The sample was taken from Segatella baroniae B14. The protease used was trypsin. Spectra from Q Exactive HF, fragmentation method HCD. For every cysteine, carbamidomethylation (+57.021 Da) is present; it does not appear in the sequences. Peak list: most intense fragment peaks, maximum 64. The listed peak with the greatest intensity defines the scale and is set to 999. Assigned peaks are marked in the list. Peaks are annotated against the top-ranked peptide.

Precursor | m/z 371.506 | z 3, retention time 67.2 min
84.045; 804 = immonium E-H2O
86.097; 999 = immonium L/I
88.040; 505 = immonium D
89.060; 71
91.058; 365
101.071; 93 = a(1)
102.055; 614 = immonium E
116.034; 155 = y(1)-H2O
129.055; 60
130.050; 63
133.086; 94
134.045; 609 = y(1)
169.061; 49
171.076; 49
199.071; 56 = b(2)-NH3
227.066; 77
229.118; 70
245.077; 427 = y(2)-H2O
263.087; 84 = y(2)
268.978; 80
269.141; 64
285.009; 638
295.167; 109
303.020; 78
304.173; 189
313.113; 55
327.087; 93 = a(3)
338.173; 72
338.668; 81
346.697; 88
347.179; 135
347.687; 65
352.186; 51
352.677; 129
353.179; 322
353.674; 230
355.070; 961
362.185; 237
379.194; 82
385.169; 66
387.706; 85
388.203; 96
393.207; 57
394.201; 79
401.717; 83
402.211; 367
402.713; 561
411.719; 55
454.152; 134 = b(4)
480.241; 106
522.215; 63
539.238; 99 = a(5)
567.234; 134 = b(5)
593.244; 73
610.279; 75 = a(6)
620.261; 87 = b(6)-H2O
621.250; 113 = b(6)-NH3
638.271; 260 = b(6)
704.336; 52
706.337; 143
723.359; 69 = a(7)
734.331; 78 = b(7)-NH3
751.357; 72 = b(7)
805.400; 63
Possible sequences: {"QSDVLAIVED and an aluminium ion in place of three protons (+23.958 Da), position not fixed by the fragments": 0.90}
Protein's organism: Segatella baroniae; Observed mass: 1111.496 Da